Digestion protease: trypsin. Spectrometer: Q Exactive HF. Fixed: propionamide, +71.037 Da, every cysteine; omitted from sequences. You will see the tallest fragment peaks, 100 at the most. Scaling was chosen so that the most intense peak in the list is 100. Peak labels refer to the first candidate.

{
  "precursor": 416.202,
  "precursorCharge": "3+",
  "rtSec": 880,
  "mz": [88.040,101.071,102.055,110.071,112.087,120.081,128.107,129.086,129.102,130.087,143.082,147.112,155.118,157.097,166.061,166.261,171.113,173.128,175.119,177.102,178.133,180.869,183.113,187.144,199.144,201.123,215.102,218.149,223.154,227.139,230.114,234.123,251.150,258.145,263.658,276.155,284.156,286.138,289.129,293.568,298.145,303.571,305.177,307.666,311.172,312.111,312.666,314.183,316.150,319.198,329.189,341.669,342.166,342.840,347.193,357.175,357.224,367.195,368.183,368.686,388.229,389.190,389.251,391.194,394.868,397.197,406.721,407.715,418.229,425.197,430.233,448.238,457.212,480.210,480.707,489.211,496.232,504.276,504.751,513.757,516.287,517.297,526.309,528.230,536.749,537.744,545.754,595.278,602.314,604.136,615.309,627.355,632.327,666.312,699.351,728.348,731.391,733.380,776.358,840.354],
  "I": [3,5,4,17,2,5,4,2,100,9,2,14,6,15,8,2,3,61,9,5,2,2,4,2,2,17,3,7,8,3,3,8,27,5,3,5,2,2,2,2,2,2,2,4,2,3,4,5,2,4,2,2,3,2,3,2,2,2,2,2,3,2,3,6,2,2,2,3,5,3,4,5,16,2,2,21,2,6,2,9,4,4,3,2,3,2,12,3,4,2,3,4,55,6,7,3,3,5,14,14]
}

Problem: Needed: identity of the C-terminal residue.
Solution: K (lysine).

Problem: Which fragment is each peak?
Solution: 147.112 is y1 +K; 218.149 is y2 +A; 319.198 is y3 +T; 448.238 is y4 +E; 595.278 is y5 +M(ox); 298.145 is y5^2; 666.312 is y6 +A; 840.354 is y7 +C; 489.211 is y8^2 +H; 545.754 is y9^2 +L; 397.197 is y10^3 +V; 157.097 is b2 +GV; 130.087 is y1-17; 201.123 is y2-17; 430.233 is y4-18; 602.314 is y6-64; 776.358 is y7-64; 457.212 is y8-64^2; 480.210 is y8-18^2; 480.707 is y8-17^2; 513.757 is y9-64^2; 536.749 is y9-18^2; 129.102 is a2; 394.868 is precursor-64^3; 425.197 is internal LHC; 496.232 is internal LHCA; 102.055 is E immonium; 110.071 is H immonium

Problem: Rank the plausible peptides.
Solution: GVLHCAM(ox)ETAK, probability 0.99